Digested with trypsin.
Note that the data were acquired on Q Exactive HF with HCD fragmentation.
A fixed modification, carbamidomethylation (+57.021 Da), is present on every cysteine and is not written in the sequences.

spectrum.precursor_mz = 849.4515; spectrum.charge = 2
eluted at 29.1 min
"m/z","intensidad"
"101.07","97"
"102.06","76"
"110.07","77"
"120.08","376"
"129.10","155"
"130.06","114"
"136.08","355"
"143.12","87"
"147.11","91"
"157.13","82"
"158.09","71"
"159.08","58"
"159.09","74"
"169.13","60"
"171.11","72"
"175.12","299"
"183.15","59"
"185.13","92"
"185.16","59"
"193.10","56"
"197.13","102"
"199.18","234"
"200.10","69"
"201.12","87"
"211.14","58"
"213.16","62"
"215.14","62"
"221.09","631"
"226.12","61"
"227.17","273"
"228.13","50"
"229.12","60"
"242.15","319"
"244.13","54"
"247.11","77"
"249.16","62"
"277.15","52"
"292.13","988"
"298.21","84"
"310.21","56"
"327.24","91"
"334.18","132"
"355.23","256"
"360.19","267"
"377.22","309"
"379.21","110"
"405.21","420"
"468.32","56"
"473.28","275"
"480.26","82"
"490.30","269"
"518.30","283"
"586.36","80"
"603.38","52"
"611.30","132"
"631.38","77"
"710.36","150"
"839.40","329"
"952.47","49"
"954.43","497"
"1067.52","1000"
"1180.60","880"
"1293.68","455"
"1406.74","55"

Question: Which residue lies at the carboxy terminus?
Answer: The residue is arginine (R).

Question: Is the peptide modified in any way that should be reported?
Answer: No, nothing to report.

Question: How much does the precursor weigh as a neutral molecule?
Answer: Multiplying (m/z − 1.00728) by 2 gives a neutral mass of 1696.888 Da.

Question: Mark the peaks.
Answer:
y1: 175.12
y3: 379.21
y4: 480.26
y5: 611.30
y6: 710.36
y7: 839.40
y8: 954.43
y9: 1067.52
y10: 1180.60
y11: 1293.68
b2: 221.09
b3: 292.13
b4: 405.21
b5: 518.30
b6: 631.38
y1-NH3: 158.09
a2: 193.10
a4: 377.22
a5: 490.30
a6: 603.38
internal AL-CO: 157.13
internal TG: 159.08
internal AL: 185.13
internal LL-CO: 199.18
internal ID-CO: 201.12
internal LL: 227.17
internal ID: 229.12
internal GAL: 242.15
internal ALL: 298.21
internal GALL: 355.23
imm. E: 102.06
imm. F: 120.08
imm. Y: 136.08

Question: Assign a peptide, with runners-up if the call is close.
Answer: YGALLIIDEVMTGFR
Match probability: 99%

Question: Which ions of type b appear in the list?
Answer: b2, b3, b4, b5 and b6.

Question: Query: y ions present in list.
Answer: y1, y3, y4, y5, y6, y7, y8, y9, y10 and y11.